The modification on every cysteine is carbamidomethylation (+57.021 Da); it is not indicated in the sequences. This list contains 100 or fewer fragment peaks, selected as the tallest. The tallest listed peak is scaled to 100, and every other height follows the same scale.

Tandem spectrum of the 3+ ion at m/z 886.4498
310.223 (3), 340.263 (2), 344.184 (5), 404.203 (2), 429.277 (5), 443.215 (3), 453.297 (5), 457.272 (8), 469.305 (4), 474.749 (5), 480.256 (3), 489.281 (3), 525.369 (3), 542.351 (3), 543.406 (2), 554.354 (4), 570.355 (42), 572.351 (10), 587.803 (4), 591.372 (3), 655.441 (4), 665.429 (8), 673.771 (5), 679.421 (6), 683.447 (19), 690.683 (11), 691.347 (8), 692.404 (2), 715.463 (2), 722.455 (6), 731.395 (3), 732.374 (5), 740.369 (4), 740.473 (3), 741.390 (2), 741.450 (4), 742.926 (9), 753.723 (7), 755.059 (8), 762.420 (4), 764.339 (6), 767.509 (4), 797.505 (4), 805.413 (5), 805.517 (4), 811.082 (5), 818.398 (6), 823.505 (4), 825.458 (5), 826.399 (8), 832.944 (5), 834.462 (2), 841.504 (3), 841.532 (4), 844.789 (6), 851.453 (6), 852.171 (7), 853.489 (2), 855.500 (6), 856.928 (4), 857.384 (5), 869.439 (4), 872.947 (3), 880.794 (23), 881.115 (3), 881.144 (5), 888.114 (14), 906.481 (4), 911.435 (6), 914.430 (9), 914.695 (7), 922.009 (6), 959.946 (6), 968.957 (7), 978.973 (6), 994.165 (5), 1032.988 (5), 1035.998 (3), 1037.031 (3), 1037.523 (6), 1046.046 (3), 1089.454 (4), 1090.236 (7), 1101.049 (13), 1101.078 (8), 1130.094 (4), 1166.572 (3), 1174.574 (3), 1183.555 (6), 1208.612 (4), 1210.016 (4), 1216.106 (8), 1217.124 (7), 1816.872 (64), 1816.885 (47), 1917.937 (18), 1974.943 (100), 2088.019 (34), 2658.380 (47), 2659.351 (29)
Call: LLTELLGTPTESDLGFTHNEDAKR (strong)
Bonds covered: 10 of 23 | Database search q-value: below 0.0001 | Measured neutral mass: 2656.328 Da | Residues whose order the peaks leave open: T3-E4, P9-L14, G15-T17, N19-E20, D21-R24
Fragment matches: 1974.94 -> y18, 1816.87 -> y16, 570.36 -> b5, 2088.02 -> y19, 880.79 -> precursor-NH3+++, 683.45 -> b6, 1917.94 -> y17, 1101.05 -> y20++, 1216.11 -> y22++, 457.27 -> b4, 665.43 -> b6-H2O, 722.46 -> b7-H2O, 978.97 -> y18-H2O++, 429.28 -> a4, 732.37 -> y6, 344.18 -> int LTE, 823.51 -> b8-H2O, 869.44 -> y7, 1036.00 -> y19-NH3++, 740.47 -> b7, 1174.57 -> y10, 841.50 -> b8, 489.28 -> y4

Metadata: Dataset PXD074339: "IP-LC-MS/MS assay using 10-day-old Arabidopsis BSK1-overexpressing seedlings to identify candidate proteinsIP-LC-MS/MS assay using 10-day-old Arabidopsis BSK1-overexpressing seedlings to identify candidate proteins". The sample originates from Arabidopsis thaliana. Recorded for this sample: material: seedlings; time: 10 days; extract: anti-GFP immunoprecipitation. Proteins were digested with trypsin. Acquired on timsTOF Pro with CID.